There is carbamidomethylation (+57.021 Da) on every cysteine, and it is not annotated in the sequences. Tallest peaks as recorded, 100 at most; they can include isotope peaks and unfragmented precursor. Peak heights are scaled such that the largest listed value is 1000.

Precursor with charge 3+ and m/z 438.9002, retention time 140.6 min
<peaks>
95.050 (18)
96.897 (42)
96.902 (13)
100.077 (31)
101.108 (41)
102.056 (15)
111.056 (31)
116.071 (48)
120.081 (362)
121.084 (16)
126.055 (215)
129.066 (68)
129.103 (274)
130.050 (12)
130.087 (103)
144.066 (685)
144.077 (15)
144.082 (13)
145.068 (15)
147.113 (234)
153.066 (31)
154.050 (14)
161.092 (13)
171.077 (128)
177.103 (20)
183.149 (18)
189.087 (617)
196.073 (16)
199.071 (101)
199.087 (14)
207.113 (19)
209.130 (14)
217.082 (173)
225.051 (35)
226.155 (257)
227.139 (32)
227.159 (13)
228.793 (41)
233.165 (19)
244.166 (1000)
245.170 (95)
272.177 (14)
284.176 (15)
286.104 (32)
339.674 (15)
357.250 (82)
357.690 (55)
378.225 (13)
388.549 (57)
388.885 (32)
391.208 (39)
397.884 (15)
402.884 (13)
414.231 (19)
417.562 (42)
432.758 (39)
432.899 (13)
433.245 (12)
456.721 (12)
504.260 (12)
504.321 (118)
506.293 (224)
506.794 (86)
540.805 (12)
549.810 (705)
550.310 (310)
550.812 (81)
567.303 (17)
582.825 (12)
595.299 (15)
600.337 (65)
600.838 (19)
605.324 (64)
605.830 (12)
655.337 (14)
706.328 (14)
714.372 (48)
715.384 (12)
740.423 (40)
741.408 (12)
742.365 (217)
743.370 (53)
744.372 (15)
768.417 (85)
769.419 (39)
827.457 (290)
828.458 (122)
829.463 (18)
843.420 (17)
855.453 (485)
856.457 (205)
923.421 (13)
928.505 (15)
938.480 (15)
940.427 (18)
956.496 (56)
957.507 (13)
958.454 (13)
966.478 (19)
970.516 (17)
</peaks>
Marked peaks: 244.166: y2, 549.810: y9 2+, 189.087: a2, 120.081: imm F, 550.310: y9 2+ isotope, 129.103: y1-H2O, 226.155: y2-H2O, 147.113: y1, 506.293: y8 2+, 217.082: b2, 504.321: y4, 130.087: y1-NH3, 199.071: b2-H2O, 245.170: y2 isotope, 506.794: y8 2+ isotope, 357.250: y3, 550.812: y9 2+ 2nd isotope, 600.337: y10 2+, 101.108: imm K, 391.208: int(SFR), 432.758: y7 2+, 286.104: b3-H2O, 227.139: y2-NH3, 600.838: y10 2+ isotope, 940.427: b8-H2O, 121.084: imm F isotope, 432.899: precursor-H2O 3+, 227.159: y2-H2O isotope, 540.805: y9-H2O 2+
Candidate peptides: {"DTSFRGFFLPK": "confident, 99%"}
Chemical formula: C63H91N15O16 | Theoretical neutral mass: 1313.6768 Da | Error: +1.5 ppm | Matched intensity: 57% | Stretches of unproven order: R5-F7

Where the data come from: Species of origin: Mus musculus. The study asks how the mRNA-binding protein CLUH organises mitochondrial metabolism in liver cells in response to nutrients. Label-free proteomics compared primary hepatocytes from liver-specific Cluh knockout mice and wild-type littermates, under basal glucose-rich medium and after 2 h of HBSS starvation. Experimental condition: material: primary hepatocytes; genotype: liver-specific Cluh knockout. The digestion used trypsin. Acquired on Q Exactive with HCD.